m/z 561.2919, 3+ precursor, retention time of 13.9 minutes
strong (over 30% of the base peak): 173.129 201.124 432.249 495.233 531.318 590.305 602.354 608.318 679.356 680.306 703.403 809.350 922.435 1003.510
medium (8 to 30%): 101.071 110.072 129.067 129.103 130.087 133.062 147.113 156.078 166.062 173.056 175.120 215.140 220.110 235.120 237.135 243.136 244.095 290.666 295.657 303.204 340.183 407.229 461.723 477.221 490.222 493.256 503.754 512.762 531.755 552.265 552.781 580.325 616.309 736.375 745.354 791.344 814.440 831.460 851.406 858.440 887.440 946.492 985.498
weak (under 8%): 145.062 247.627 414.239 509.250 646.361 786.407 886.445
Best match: VHGGGSLAGDQTAVEGVK - confident
Mods: none; Chemical formula: C70H116N22O26; Theoretical neutral mass: 1680.8431 Da; Precursor mass error: +6.4 ppm; Intensity explained: 69%; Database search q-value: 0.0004; Protein: DctP family TRAP transporter solute-binding subunit (GFC01_00345, A0A6N7IM54); Position in protein: 96-113; Observed mass: 1680.854 Da; Specificity: one end was not made by the enzyme
What each peak is:
- 101.071: Q immonium
- 110.072: H immonium
- 129.067: AG internal
- 129.103: y1-H2O+
- 130.087: y1-NH3+
- 145.062: GS internal
- 147.113: y1+
- 173.056: GD internal
- 173.129: SL-CO internal
- 201.124: SL internal
- 237.135: b2+
- 244.095: DQ internal
- 295.657: b7-H2O++
- 303.204: y3+
- 340.183: b8++
- 407.229: y8-H2O++
- 414.239: y4-H2O+
- 432.249: y4+
- 477.221: b6-H2O+
- 493.256: y10-H2O++
- 495.233: b6+
- 531.318: y5+
- 531.755: b12-H2O++
- 580.325: a7+
- 590.305: b7-H2O+
- 602.354: y6+
- 608.318: b7+
- 679.356: b8+
- 703.403: y7+
- 736.375: b9+
- 814.440: y8-NH3+
- 831.460: y8+
- 851.406: b10+
- 946.492: y9+
- 985.498: y10-H2O+
- 1003.510: y10+

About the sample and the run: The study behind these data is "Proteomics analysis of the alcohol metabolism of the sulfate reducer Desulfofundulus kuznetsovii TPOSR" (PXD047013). This sample is of Desulfofundulus sp. TPOSR origin. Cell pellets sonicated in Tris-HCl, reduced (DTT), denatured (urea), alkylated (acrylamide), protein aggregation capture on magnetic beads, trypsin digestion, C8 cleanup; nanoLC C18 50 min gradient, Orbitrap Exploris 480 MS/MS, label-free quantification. Sample conditions: strain: TPOSR (DSM 110707); genome: GCF_011393055.1; material: cells; time: mid-exponential phase. The peptides result from digestion with trypsin. Fragmentation by HCD; spectra measured on Orbitrap Exploris 480.